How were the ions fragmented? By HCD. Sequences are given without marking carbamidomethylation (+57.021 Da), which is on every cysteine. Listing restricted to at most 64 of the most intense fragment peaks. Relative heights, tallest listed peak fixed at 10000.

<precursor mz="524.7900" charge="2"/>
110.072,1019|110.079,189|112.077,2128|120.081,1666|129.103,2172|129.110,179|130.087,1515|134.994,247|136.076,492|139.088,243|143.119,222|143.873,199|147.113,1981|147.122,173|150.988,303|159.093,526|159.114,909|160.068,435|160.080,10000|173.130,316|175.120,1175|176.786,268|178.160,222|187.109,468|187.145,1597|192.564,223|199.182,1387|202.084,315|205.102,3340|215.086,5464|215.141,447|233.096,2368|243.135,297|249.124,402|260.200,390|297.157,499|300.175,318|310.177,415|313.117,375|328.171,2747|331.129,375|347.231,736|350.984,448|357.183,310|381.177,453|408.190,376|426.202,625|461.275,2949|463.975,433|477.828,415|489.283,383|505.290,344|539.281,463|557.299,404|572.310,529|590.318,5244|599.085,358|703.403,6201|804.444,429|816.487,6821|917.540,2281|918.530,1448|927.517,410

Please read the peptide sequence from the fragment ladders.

Precursor neutral mass is 1047.565 Da (m/z 524.7900, charge state 2+).

Starting from water plus a proton (19.018), the y series reads from the C-terminus:
y1 147.113: +128.095 = K
y2 260.200: +113.087 = L/I
y3 347.231: +87.031 = S
y4 461.275: +114.044 = N
y5 590.318: +129.043 = E
y6 703.403: +113.085 = L/I
y7 816.487: +113.084 = L/I
y8 917.540: +101.053 = T
MH+ - last y ion: 131.03 = M

For the matched peptide, MTLLENSIK, the calculated mass is 1047.563 Da. Telling L from I takes more than these masses.

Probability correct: 99%
Identified fragments: 147.113 (y1) | 260.200 (y2) | 347.231 (y3) | 461.275 (y4) | 590.318 (y5) | 703.403 (y6) | 816.487 (y7) | 917.540 (y8) | 233.096 (b2) | 129.103 (y1-H2O) | 130.087 (y1-NH3) | 572.310 (y5-H2O) | 215.086 (b2-H2O) | 328.171 (b3-H2O) | 205.102 (a2) | 187.145 (TL-CO internal) | 202.084 (NS internal) | 215.141 (TL internal) | 243.135 (LE internal) | 313.117 (ENS-H2O internal) | 331.129 (ENS internal)